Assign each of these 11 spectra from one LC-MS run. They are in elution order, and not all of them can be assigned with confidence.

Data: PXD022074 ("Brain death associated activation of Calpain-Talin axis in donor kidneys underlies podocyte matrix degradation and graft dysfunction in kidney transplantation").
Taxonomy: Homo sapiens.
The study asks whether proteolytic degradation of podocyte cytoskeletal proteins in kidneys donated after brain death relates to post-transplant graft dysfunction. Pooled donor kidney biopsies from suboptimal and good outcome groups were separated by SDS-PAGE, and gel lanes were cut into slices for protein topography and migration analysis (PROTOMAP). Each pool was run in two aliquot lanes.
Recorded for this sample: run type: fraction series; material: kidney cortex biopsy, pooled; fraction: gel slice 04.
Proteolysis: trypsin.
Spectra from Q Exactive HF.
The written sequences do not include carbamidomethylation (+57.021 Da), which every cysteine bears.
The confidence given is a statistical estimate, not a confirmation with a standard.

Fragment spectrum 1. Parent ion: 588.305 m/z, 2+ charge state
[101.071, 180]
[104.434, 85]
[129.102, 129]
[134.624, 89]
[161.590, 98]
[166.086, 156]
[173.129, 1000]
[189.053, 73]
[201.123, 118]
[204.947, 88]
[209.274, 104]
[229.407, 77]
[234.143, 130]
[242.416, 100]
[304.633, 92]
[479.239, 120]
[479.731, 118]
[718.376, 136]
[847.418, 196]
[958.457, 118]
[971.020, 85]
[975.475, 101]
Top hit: SLQENKNQSK
Chance of being right: 90%
Formula: C47H82N16O19
Species: Homo sapiens
Labelled peaks:
y2+	234.143
y6+	718.376
y7+	847.418
y8+	975.475
b2+	201.123
y1-H2O+	129.102
y8-NH3+	958.457
y8-H2O++	479.239
y8-NH3++	479.731
a2+	173.129
imm(Q)	101.071

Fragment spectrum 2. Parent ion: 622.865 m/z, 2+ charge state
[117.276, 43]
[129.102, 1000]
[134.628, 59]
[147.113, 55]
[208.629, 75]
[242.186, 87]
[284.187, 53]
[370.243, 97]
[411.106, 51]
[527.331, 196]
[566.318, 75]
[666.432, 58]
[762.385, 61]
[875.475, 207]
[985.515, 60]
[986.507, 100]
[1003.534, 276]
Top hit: KLQETKELQK
Chance of being right: 90%
Formula: C54H97N15O18
Species: Homo sapiens
Labelled peaks:
y1+	147.113
y7+	875.475
y8+	1003.534
b2+	242.186
b3+	370.243
y1-H2O+	129.102
y8-H2O+	985.515
y8-NH3+	986.507

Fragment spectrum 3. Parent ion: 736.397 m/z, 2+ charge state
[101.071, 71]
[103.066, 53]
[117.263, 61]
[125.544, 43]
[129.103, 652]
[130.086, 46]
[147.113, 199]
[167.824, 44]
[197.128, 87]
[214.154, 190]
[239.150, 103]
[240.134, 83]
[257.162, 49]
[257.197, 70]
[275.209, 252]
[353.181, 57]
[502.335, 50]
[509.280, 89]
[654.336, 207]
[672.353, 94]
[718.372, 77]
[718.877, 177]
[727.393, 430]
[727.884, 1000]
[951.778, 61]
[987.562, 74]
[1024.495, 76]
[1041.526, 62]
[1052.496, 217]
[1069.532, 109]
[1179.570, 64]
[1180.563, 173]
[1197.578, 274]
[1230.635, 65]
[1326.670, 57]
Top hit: QLQDEREAVQKK
Chance of being right: 99%
Formula: C61H106N20O22
Species: Homo sapiens
Labelled peaks:
y1+	147.113
y2+	275.209
y4+	502.335
y8+	987.562
y10+	1230.635
b9+	1069.532
b10+	1197.578
y1-H2O+	129.103
y1-NH3+	130.086
y2-H2O+	257.197
b3-NH3+	353.181
b9-NH3+	1052.496
b10-H2O+	1179.570
b10-NH3+	1180.563
b11-H2O++	654.336
a1+	101.071
a2+	214.154
a9+	1041.526
parent-H2O++	727.393
parent-NH3++	727.884
int. QK	257.162

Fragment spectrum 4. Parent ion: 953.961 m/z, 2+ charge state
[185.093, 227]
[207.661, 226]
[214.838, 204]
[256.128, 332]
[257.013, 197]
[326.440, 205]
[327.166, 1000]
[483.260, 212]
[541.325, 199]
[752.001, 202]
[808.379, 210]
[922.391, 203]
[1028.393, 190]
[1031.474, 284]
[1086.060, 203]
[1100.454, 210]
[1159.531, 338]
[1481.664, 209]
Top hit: [Acetyl]-AAAAVGAGHGAGGPGAASSSGGAR
Chance of being right: 90%
Formula: C76H123N29O29
Species: Homo sapiens
Labelled peaks:
y13+	1031.474
y15+	1159.531
y19+	1481.664
b2+	185.093
b3+	256.128
b4+	327.166
b6+	483.260

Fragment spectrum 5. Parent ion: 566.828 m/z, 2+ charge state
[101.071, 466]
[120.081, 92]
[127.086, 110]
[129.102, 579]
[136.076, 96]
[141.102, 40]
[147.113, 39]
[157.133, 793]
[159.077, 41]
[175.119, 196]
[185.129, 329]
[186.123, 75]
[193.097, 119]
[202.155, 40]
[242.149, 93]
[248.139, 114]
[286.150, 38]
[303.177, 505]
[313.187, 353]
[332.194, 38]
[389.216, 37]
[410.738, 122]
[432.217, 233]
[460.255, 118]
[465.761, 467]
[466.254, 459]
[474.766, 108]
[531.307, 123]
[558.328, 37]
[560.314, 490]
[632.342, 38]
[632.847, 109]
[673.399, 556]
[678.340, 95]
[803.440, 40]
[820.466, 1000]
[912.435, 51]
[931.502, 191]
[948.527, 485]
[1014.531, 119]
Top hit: ALQFLKEQR
Chance of being right: 99%
Formula: C51H85N15O14
Labelled peaks:
y1+	175.119
y2+	303.177
y3+	432.217
y4+	560.314
y5+	673.399
y6+	820.466
y6++	410.738
y7+	948.527
y7++	474.766
y8++	531.307
b2+	185.129
b3+	313.187
b4+	460.255
y2-NH3+	286.150
y6-NH3+	803.440
y7-NH3+	931.502
y7-H2O++	465.761
y7-NH3++	466.254
a2+	157.133
int. LQ	242.149
int. LQF	389.216
imm(Q)	101.071
imm(F)	120.081

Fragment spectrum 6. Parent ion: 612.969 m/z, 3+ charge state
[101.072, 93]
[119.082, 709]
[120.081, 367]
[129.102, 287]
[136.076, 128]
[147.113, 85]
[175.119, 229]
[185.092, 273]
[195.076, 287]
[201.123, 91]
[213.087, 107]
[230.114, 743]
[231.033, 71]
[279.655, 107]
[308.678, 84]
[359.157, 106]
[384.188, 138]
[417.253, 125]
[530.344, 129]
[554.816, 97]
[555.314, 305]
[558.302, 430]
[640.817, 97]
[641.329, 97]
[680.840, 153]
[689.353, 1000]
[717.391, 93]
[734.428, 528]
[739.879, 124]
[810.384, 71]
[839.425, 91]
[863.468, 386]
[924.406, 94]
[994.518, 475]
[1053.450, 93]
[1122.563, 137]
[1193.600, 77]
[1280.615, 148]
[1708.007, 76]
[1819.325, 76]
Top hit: TQETPSAQMEGFLNRK
Chance of being right: 99%
Formula: C77H125N23O27S
Species: Homo sapiens
Labelled peaks:
y1+	147.113
y3+	417.253
y4+	530.344
y6+	734.428
y7+	863.468
y8+	994.518
y9+	1122.563
y10+	1193.600
y11++	640.817
y12++	689.353
y13++	739.879
b2+	230.114
b3+	359.157
y1-H2O+	129.102
y6-NH3+	717.391
y12-NH3++	680.840
b2-NH3+	213.087
int. PS	185.092
int. PSAQ	384.188
imm(Q)	101.072
imm(F)	120.081

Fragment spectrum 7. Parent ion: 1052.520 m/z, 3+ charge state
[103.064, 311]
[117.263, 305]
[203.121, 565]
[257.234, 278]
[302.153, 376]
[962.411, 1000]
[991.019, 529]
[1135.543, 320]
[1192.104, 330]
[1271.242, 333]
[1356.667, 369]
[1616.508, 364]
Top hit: MVAAATNNLCEAANAAVQGHASQEKLISSAK
Chance of being right: 60%
Lower-ranked matches: something else (40%)
Labelled peaks:
y20++	991.019
y22++	1135.543
y23++	1192.104
y26++	1356.667
b3+	302.153
a2+	203.121

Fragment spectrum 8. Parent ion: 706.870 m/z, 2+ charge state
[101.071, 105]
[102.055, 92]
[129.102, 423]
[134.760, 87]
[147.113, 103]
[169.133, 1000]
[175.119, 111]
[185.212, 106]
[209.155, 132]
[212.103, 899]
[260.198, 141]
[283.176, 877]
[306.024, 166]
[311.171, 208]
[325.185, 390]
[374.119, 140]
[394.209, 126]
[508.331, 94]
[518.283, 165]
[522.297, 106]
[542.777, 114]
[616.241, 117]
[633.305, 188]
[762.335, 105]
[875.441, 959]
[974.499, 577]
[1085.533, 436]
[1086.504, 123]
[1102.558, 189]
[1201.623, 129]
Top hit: GGPVQVLEDEELK
Chance of being right: 99%
Formula: C61H101N15O23
Species: Homo sapiens
Labelled peaks:
y1+	147.113
y2+	260.198
y4+	518.283
y5+	633.305
y7+	875.441
y8+	974.499
y9+	1102.558
y10+	1201.623
b3+	212.103
b4+	311.171
y1-H2O+	129.102
y9-NH3+	1085.533
y9-H2O++	542.777
a4+	283.176
int. PVQ	325.185
int. EDE	374.119
imm(Q)	101.071
imm(E)	102.055

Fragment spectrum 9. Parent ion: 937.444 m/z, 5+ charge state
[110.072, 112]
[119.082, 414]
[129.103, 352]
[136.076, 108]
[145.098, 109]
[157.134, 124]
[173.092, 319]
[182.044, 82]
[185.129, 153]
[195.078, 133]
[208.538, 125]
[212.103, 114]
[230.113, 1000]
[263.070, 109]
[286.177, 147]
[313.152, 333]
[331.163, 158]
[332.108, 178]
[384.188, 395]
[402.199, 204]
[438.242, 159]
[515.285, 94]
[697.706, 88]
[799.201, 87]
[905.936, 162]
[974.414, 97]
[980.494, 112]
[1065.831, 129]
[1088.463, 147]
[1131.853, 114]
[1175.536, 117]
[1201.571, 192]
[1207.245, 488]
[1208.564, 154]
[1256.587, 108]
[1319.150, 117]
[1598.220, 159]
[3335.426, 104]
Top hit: TQTAIASEDM[Oxidation]PNTLTEAEKLLTQHENIKNEIDNYEEDYQK
Chance of being right: 60%
Lower-ranked matches: something else (40%)
Labelled peaks:
y3+	438.242
y7+	974.414
y8+	1088.463
y30+++	1207.245
b2+	230.113
b3+	331.163
b4+	402.199
b5+	515.285
y1-H2O+	129.103
b2-H2O+	212.103
b3-H2O+	313.152
b4-H2O+	384.188
int. TA-CO	145.098
int. AI-CO	157.134
int. TA	173.092
int. AI	185.129
int. DM[Oxidation]	263.070
int. TAI	286.177
int. SED	332.108
imm(H)	110.072
imm(Y)	136.076

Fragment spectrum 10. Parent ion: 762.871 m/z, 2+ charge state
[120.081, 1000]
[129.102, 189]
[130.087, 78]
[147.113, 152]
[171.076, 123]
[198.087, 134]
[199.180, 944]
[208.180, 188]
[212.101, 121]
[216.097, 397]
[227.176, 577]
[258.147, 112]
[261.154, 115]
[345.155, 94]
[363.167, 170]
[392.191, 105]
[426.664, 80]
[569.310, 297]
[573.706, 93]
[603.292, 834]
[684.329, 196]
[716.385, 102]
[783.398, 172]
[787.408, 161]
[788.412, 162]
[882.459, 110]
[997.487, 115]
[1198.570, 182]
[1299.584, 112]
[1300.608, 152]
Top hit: NTFMMIALPNMNK
Chance of being right: 99%
Formula: C66H109N17O18S3
Species: Homo sapiens
Labelled peaks:
y1+	147.113
y2+	261.154
y3+	392.191
y5+	603.292
y6+	716.385
y7+	787.408
b2+	216.097
b3+	363.167
y1-H2O+	129.102
y1-NH3+	130.087
b2-H2O+	198.087
b3-H2O+	345.155
int. PN	212.101
imm(F)	120.081
y7+ isotope	788.412

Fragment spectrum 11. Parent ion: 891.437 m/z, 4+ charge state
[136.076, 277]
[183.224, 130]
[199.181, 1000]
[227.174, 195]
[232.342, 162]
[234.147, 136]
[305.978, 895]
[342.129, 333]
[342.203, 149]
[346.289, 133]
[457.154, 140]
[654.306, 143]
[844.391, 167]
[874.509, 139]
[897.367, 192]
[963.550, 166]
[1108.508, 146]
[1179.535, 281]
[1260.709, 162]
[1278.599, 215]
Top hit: LLDPEDVNVDQPDEKSIITYVATYYHYFSK
Chance of being right: 60%
Lower-ranked matches: something else (40%)
Labelled peaks:
y2+	234.147
y6+	844.391
y8+	1108.508
y9+	1179.535
y10+	1278.599
b2+	227.174
b3+	342.203
a2+	199.181
int. DPE	342.129
int. DPED	457.154
int. PEDVNV	654.306
imm(Y)	136.076